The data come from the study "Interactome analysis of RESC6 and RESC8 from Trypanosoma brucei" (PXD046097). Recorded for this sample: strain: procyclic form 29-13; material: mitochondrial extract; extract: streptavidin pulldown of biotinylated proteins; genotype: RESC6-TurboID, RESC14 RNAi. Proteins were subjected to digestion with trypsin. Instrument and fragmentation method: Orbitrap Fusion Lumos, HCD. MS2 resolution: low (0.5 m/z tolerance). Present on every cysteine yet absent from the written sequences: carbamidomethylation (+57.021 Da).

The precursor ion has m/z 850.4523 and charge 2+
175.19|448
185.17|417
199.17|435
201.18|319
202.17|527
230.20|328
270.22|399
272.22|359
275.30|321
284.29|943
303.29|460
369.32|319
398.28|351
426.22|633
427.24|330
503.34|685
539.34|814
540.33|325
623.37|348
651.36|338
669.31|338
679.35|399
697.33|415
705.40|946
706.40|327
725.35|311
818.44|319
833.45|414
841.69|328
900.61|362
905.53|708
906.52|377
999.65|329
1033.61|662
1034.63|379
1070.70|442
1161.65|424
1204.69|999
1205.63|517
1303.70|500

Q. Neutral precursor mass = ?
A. Mass (neutral) 1698.890 Da, computed as (m/z − 1.00728) × 2.

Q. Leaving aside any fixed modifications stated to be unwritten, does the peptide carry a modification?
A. None to report.

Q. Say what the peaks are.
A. y2+ = 275.30, y4+ = 503.34, y7+ = 900.61, y8+ = 999.65, y9+ = 1070.70, b2+ = 230.20, b3-NH3+ = 284.29, a2+ = 202.17, precursor-H2O++ = 841.69

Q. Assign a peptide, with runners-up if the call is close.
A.
#1 QTAESLAVFSYLDKK (0.99)